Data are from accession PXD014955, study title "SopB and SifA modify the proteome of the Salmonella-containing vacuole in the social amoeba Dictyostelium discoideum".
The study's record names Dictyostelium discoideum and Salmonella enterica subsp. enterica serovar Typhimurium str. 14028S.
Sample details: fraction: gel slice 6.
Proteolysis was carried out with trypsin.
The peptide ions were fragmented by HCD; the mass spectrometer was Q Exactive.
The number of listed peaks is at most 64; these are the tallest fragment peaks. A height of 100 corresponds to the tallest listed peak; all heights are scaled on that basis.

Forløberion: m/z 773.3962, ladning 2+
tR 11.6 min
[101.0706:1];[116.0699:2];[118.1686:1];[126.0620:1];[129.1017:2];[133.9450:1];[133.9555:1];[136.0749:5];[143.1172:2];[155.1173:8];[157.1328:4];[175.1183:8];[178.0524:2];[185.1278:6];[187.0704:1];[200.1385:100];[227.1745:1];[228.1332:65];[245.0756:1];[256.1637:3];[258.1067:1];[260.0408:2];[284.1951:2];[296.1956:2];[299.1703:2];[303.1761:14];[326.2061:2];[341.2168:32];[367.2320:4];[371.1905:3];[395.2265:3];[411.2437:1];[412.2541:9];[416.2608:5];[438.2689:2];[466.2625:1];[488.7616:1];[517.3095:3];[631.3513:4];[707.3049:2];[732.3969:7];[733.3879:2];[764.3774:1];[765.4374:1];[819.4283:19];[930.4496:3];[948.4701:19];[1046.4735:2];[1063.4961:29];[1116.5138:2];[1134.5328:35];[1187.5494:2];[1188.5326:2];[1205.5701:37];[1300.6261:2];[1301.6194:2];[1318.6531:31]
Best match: [Carbamidomethyl]-GILAADESTNTIGAR
Assignment confidence: 60%
Neutral mass: 1544.778 Da
Peak annotations:
* 157.1328 = internal LA-CO
* 175.1183 = y1
* 185.1278 = internal LA
* 187.0704 = internal AD
* 200.1385 = a2
* 227.1745 = internal IL
* 228.1332 = b2
* 245.0756 = internal DE
* 256.1637 = internal LAA
* 258.1067 = internal AAD
* 303.1761 = y3
* 341.2168 = b3
* 371.1905 = internal LAAD
* 412.2541 = b4
* 416.2608 = y4
* 517.3095 = y5
* 631.3513 = y6
* 732.3969 = y7
* 819.4283 = y8
* 948.4701 = y9
* 1046.4735 = y10-NH3
* 1063.4961 = y10
* 1116.5138 = y11-H2O
* 1134.5328 = y11
* 1187.5494 = y12-H2O
* 1205.5701 = y12
* 1300.6261 = b13
* 1301.6194 = y13-NH3
* 1318.6531 = y13